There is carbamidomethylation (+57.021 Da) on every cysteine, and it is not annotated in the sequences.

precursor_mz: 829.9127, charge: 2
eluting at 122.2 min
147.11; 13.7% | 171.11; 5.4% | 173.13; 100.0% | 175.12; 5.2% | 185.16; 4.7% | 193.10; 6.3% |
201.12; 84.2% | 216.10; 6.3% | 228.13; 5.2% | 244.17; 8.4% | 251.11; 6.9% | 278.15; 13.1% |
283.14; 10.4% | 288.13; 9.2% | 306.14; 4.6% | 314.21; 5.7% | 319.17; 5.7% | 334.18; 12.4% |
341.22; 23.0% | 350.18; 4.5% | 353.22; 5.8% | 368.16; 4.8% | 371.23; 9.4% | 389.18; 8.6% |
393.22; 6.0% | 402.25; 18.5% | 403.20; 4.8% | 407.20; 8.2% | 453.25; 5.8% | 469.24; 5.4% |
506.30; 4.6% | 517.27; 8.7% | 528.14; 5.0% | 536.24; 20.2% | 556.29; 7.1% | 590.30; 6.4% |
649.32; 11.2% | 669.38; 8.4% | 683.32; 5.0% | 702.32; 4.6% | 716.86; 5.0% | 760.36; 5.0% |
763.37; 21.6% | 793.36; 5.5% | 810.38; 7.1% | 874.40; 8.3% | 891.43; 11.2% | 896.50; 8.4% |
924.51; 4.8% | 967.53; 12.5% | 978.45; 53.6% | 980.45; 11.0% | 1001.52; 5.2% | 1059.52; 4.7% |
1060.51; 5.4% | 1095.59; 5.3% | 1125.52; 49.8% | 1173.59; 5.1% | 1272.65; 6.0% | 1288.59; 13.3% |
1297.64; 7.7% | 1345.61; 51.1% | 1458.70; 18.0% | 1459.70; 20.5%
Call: TVIGYFSQNIEEMK
Probability correct: 99%
Formula: C74H115N17O24S; Monoisotopic mass: 1657.8022 Da; Precursor mass error: +5.2 ppm; Bond coverage: 12 of 13; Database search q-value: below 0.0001; Observed mass: 1657.811 Da
Annotation: 147.11 y1 | 171.11 internal IG | 173.13 a2 | 201.12 b2 | 216.10 internal SQ | 228.13 internal NI | 278.15 y2 | 314.21 b3 | 334.18 internal IGY | 353.22 b4-H2O | 368.16 internal GYF | 371.23 b4 | 389.18 y3-H2O | 407.20 y3 | 536.24 y4 | 649.32 y5 | 763.37 y6 | 874.40 y7-NH3 | 891.43 y7 | 978.45 y8 | 1125.52 y9 | 1288.59 y10 | 1345.61 y11 | 1458.70 y12 | 1459.70 y12 M+1
Probable second peptide in the scan: FSESDQANILYFAR, charge 2, m/z 830.90; its peaks: 175.12 y1 | 393.22 y3 | 556.29 y4 | 896.50 y7 | 967.53 y8 | 1095.59 y9

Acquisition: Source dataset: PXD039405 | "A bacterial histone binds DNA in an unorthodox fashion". Sample conditions: organism: Bdellovibrio bacteriovorus; material: cells; extract: whole cell extract; method: Q Exactive, HCD, 120 min gradient. Digestion protease: trypsin. The experiment used HCD for fragmentation.